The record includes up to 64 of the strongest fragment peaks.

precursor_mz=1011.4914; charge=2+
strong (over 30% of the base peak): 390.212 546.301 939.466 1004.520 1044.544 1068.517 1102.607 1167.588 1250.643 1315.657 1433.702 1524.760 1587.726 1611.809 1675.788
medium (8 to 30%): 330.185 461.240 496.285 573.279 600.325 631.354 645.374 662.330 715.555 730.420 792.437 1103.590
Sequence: FSISGSEFVEM[Oxidation]FVGVGASR, probability 0.90
PTMs: oxidation on M11 | Neutral mass: 2020.968 Da | Specificity: one end was not made by the enzyme
Peak annotations: 1068.517: y10, 546.301: y6, 1167.588: y11, 1004.520: y10-CH4SO, 390.212: y4, 939.466: y9, 792.437: y8, 645.374: y7, 1103.590: y11-CH4SO, 330.185: b3-H2O, 461.240: y9-H2O(2+)

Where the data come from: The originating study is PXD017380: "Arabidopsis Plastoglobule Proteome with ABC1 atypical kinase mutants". Sample origin: Arabidopsis thaliana. Conditions of this sample: strain: Col-0; time: 2.5 weeks growth; medium: soil, 16 hour photoperiod. Proteins were proteolysed with trypsin. MS used: Q Exactive.